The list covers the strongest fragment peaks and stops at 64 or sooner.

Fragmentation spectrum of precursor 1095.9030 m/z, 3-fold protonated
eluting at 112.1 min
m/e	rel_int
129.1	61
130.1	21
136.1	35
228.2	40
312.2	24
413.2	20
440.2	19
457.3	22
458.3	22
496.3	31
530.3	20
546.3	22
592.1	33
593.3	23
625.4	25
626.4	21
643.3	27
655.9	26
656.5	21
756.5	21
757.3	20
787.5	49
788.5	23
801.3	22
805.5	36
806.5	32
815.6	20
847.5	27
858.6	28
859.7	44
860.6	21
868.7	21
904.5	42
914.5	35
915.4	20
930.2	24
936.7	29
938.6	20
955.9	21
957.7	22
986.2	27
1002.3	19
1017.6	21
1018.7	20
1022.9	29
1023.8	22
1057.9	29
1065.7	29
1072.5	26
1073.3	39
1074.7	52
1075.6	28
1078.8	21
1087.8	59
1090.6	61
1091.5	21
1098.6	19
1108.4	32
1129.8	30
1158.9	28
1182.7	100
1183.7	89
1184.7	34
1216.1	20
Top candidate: DTLTDKIAGLDVGADDYLVKPFALEELHAR
Assignment confidence: fairly confident
Chemical formula: C147H233N37O48
Mass error: -1.7 ppm
Share of listed intensity explained: 37%
Cleavages seen: 11 of 29
Order not fixed by the main ion series: T2-D5, K6-I7, G9-L10, G13-K20, P21-F22, A23-E25, L27-R30
What each peak is: 1182.7 is y10; 1183.7 is y10 M+1; 787.5 is b7; 228.2 is y2-H2O; 914.5 is y25^3; 136.1 is Y immonium; 592.1 is y10^2; 496.3 is y4; 1129.8 is y20^2; 1022.9 is y18^2; 1057.9 is y29^3; 858.6 is b8; 1072.5 is y19^2; 625.4 is y5; 312.2 is b3-H2O; 930.2 is b18-H2O^2; 788.5 is b7 M+1; 546.3 is b5; 938.6 is y8; 413.2 is b4-H2O

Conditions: The proteins had been digested by trypsin. The fragmentation method was HCD, and the measurements were made on Orbitrap Fusion. Fragments were measured at unit resolution, so match them within 0.5 m/z.